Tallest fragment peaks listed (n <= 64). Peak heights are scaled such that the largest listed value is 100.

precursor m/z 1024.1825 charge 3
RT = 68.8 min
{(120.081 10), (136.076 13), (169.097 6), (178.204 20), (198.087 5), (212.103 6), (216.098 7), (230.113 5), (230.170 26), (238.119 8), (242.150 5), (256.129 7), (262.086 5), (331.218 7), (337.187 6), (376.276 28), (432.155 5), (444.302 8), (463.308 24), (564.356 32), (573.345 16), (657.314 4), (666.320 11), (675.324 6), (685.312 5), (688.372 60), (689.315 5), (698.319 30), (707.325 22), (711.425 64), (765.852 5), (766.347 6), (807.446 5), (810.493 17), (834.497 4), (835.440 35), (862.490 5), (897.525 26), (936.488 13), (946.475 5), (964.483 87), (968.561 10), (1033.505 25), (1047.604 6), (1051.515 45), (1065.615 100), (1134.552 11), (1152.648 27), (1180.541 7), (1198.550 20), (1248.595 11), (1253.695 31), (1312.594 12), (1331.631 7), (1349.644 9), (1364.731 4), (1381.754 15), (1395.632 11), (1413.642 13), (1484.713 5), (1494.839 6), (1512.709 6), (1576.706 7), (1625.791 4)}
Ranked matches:
1) (tmt)-TIEDFESM(ox)NTYLQTSPASVFTSK(tmt) (prob. 0.99)
Mods: a TMT 6/10/11-plex tag on the N-terminus, oxidation on M8 and a TMT 6/10/11-plex tag on K23
Chemical formula: C130[13C]8H214N28[15N]2O46S
Calculated mass: 3069.5258 Da
Mass error: -0.1 ppm
Intensity explained: 86%
Backbone bonds with an ion: 22 of 22
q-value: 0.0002
From protein: Arylamine N-acetyltransferase 2 (Nat2, P50295)
Species: Mus musculus
Observed mass: 3069.526 Da
Order not fixed by the main ion series: none
Assigned peaks: 1065.615 = y8+; 964.483 = b6+; 711.425 = y4+; 688.372 = b4+; 1051.515 = b7+; 835.440 = b5+; 564.356 = y3+; 1253.695 = y10+; 376.276 = y1+; 1152.648 = y9+; 897.525 = y6+; 230.170 = tag ion; 1033.505 = b7-H2O+; 463.308 = y2+; 1198.550 = b8+; 810.493 = y5+; 573.345 = b3+; 1381.754 = y11+; 1413.642 = b10+; 936.488 = a6+; 136.076 = Y immonium; 1312.594 = b9+; 1134.552 = b8-CH4SO+; 1395.632 = b10-H2O+; 1248.595 = b9-CH4SO+; 968.561 = y7+; 120.081 = F immonium; 1349.644 = b10-CH4SO+; 444.302 = b2+; 238.119 = internal-SPA-H2O; 1180.541 = b8-H2O+; 216.098 = internal-NT; 256.129 = internal-SPA; 331.218 = b1+; 1576.706 = b11+; 212.103 = internal-QT-H2O; 1494.839 = y12+; 1047.604 = y8-H2O+; 169.097 = internal-PA; 1512.709 = b11-CH4SO+; 946.475 = b6-H2O+; 242.150 = internal-LQ; 807.446 = a5+; 198.087 = internal-NT-H2O; 262.086 = internal-M(ox)N; 230.113 = internal-QT; 1625.791 = b12-CH4SO+; 1364.731 = y11-NH3+

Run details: The biological material was derived from Mus musculus. Sample conditions: run type: fraction series; material: liver; genotype: Hlcs floxed; time: 24 h fasted; tmt mix: eGFP-injected control and iCre-injected Hlcs liver knockout; fraction: 5. Enzyme: trypsin. Run on Orbitrap Fusion Lumos, fragmented with HCD.